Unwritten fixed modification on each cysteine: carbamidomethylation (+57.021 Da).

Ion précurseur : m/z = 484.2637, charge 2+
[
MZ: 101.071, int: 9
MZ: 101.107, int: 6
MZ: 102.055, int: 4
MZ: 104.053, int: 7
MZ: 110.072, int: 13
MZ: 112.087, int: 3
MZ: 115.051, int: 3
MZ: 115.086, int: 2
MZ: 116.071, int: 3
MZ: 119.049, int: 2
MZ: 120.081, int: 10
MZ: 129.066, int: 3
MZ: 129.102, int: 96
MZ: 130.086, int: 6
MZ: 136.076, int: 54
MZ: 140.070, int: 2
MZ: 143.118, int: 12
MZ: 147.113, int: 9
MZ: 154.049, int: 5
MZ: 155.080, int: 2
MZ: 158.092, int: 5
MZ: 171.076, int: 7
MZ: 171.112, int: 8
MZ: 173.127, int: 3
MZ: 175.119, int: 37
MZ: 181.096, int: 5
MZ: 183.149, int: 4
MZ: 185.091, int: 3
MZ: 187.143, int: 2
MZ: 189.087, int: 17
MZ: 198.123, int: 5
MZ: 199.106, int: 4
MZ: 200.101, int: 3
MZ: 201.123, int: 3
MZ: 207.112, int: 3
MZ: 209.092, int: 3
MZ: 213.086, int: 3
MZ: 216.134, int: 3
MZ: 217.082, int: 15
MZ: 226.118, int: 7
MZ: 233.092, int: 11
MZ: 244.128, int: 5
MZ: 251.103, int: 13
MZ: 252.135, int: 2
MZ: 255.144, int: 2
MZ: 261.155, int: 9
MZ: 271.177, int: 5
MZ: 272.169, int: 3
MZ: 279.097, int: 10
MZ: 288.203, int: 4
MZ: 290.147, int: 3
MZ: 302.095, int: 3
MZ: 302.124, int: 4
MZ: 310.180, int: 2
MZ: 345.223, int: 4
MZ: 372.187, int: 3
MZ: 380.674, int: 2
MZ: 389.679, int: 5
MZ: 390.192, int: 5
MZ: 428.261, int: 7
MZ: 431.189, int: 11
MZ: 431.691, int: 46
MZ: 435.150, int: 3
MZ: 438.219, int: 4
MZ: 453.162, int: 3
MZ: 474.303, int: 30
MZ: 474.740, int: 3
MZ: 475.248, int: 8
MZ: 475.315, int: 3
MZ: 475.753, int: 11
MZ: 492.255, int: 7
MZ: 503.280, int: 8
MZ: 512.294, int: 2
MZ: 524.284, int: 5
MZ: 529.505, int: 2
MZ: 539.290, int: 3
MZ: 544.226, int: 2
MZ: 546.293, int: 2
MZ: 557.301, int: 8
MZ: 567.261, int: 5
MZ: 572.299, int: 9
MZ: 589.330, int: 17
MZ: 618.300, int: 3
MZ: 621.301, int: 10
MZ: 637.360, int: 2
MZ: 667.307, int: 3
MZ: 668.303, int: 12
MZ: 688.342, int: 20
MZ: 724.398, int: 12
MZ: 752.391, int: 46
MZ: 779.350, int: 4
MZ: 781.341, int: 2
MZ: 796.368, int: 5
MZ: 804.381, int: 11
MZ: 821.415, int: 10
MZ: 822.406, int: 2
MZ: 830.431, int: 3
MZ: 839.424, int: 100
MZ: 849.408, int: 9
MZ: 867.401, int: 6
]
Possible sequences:
- KSYDSVIR (prob. 0.99)
Chemical formula: C42H70N12O14; Source protein: Metabotropic glutamate receptor 3 (Grm3, Q9QYS2); Species: Mus musculus; Order not shown by the fragments: S5-V6
Marked peaks:
y7 839.424
imm. Y 136.076
y6 752.391
y1 175.119
y4 474.303
y5 589.330
p-17^2 475.753
y7-18 821.415
y5-17 572.299
a1 101.107
y1-17 158.092
y2-17 271.177
b2-18 198.123
b2-17 199.106
y2 288.203
int. SYDS 453.162
imm. R-17 112.087
b2 216.134

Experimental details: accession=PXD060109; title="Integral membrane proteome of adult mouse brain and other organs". Origin (species): Mus musculus. Recorded for this sample: genotype: wild type; material: forebrain; extract: integral membrane fraction (carbonate-extracted); time: adult. Proteolysis: trypsin.